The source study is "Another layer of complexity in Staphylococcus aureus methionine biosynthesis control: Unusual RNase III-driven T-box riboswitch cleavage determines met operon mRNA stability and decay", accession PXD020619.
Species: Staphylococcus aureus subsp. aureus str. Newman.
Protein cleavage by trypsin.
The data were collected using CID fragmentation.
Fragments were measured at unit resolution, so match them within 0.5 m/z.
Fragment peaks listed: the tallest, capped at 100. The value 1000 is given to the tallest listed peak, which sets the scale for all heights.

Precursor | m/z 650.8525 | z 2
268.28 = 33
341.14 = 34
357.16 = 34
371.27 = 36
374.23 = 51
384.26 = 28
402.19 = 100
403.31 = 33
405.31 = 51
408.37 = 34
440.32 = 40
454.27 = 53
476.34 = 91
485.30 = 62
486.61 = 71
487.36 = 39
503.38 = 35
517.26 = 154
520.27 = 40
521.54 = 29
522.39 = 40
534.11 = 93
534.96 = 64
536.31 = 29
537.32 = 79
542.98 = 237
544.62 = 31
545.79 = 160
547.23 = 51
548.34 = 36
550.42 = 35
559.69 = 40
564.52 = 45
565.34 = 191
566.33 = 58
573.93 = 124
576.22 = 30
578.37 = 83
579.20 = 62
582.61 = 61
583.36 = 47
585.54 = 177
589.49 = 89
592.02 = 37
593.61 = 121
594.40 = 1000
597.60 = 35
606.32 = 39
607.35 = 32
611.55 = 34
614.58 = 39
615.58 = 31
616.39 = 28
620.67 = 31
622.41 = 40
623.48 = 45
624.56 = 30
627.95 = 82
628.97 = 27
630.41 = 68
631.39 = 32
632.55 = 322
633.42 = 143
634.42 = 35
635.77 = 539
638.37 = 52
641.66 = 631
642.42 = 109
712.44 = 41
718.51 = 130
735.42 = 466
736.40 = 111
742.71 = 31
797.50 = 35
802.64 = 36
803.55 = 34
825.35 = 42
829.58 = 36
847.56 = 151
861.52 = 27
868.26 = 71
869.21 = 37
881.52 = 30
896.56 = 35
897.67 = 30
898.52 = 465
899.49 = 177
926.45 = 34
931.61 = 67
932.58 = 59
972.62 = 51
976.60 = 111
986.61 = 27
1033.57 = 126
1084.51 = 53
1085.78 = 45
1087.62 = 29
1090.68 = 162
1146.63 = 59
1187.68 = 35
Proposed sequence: LPNEEELAHLK(+8.01)
Assignment confidence: 0.99
Theoretical neutral mass: 1299.6914 Da
Precursor error: -0.7 ppm
Bond coverage: 10 of 10
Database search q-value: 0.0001
From protein: Citrate synthase (citZ, A0A0H3K8Z0)
Position in protein: 54-64
Taxon: Staphylococcus aureus
Neutral mass: 1299.690 Da
Order not shown by the fragments: none
Identified fragments: 594.40 y_10++; 641.66 p-H2O++; 565.34 b_5-H2O+; 585.54 y_10-H2O++; 1090.68 y_9+; 545.79 y_9++; 847.56 y_7+; 718.51 y_6+; 1033.57 b_9+; 573.93 b_10++; 976.60 y_8+; 476.34 y_4+; 589.49 y_5+; 1146.63 b_10+; 454.27 b_4+; 405.31 y_3+; 583.36 b_5+; 712.44 b_6+; 829.58 y_7-H2O+; 797.50 a_7+; 896.56 b_8+; 1187.68 y_10+; 268.28 y_2+